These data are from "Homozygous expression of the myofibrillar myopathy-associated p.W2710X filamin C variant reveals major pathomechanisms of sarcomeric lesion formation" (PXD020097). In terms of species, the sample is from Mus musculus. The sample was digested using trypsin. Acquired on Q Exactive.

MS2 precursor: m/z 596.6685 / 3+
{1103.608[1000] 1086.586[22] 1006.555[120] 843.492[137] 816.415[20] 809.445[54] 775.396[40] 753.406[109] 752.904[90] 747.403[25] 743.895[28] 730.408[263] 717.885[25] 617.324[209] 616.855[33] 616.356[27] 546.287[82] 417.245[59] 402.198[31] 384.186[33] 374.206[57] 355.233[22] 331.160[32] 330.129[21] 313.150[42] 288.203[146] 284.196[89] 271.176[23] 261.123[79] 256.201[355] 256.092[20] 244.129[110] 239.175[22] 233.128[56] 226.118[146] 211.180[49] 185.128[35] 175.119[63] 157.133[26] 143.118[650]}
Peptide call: [Carbamidomethyl]-ILASDKPYILAEELR (90%)
PTMs: carbamidomethylation on the N-terminus
Calculated monoisotopic mass: 1786.9829 Da
Explained intensity: 91%
Backbone bonds with an ion: 13 of 14
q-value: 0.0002
Precursor neutral mass: 1786.984 Da
Marked peaks:
{1103.608[1000] [y9] 1086.586[22] [y9-NH3] 1006.555[120] [y8] 843.492[137] [y7] 816.415[20] [none] 809.445[54] [y14++] 775.396[40] [none] 753.406[109] [y13++ iso1] 752.904[90] [y13++] 747.403[25] [none] 743.895[28] [y13-H2O++] 730.408[263] [y6] 717.885[25] [none] 617.324[209] [y5] 616.855[33] [y10++ iso1] 616.356[27] [y10++] 546.287[82] [y4] 417.245[59] [y3] 402.198[31] [int ASDK] 384.186[33] [none] 374.206[57] [int PYI] 355.233[22] [b3] 331.160[32] [int SDK] 330.129[21] [int AEE] 313.150[42] [int SDK-H2O] 288.203[146] [y2] 284.196[89] [b2] 271.176[23] [y2-NH3] 261.123[79] [int PY] 256.201[355] [a2] 256.092[20] [none] 244.129[110] [int DK] 239.175[22] [none] 233.128[56] [int PY-CO] 226.118[146] [none] 211.180[49] [none] 185.128[35] [int LA] 175.119[63] [y1] 157.133[26] [int LA-CO] 143.118[650] [a1]}